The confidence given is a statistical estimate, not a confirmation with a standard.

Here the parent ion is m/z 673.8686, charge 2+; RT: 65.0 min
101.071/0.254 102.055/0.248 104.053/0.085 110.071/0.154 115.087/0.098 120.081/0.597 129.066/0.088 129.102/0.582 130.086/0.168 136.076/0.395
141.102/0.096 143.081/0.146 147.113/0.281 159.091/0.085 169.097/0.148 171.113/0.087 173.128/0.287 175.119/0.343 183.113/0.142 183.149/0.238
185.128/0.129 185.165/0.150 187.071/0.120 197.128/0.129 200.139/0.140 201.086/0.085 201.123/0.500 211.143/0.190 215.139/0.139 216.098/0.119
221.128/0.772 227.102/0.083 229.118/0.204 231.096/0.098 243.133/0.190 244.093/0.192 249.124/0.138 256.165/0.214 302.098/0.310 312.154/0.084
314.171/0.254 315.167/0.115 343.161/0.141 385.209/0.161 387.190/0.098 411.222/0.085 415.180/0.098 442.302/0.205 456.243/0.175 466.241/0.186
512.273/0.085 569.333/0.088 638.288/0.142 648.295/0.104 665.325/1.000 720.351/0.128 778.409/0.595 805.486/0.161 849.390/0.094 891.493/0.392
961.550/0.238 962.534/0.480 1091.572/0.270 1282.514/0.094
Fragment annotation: Imm-E = 102.055; a2 = 115.087; Imm-Y = 136.076; b2 = 143.081; y1 = 175.119; b3 = 256.165; int ALE = 314.171; b4 = 385.209; b5 = 456.243; b6 = 569.333; y5-NH3 = 648.295; y5 = 665.325; y6 = 778.409; y7 = 891.493; y8 = 962.534; y9 = 1091.572
Best match: AALEALLPYTER (prob. 0.99)
Modified residues: none | Elemental formula: C61H99N15O19 | Matched intensity: 36% | Bonds covered: 7 of 11 | Protein match: Transducin beta-like protein 3 (TBL3, Q12788) | Organism: Homo sapiens | Measured neutral mass: 1345.723 Da

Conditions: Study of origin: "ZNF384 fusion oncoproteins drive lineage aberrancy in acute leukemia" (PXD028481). Source organism: Homo sapiens. The sample: extract: RIME chromatin immunoprecipitation. Cleaved with trypsin. MS instrument: Q Exactive | fragmentation: HCD.